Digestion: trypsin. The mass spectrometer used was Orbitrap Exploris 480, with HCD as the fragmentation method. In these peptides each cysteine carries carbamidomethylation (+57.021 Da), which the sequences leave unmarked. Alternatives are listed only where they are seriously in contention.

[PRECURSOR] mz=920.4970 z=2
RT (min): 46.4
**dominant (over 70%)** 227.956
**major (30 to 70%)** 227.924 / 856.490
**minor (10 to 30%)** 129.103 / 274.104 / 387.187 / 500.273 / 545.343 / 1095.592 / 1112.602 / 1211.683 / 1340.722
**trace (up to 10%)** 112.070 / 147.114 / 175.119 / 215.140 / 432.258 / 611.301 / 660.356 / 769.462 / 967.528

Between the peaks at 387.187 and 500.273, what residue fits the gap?
The difference is 113.086, which corresponds to leucine or isoleucine (L/I), residue mass 113.084.

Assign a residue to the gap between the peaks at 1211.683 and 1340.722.
The difference is 129.039, which corresponds to glutamate (E), residue mass 129.043.

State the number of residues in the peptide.
It has 17 residues.

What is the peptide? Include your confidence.
TGDLLEVQQPVDLGSLR
Match probability: 0.99

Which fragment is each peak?
y(1)	175.119
b(3)	274.104
b(4)	387.187
y(4)	432.258
b(5)	500.273
y(5)	545.343
b(6)-H2O	611.301
y(8)	856.490
y(9)-NH3	967.528
y(10)-NH3	1095.592
y(10)	1112.602
y(11)	1211.683
y(12)	1340.722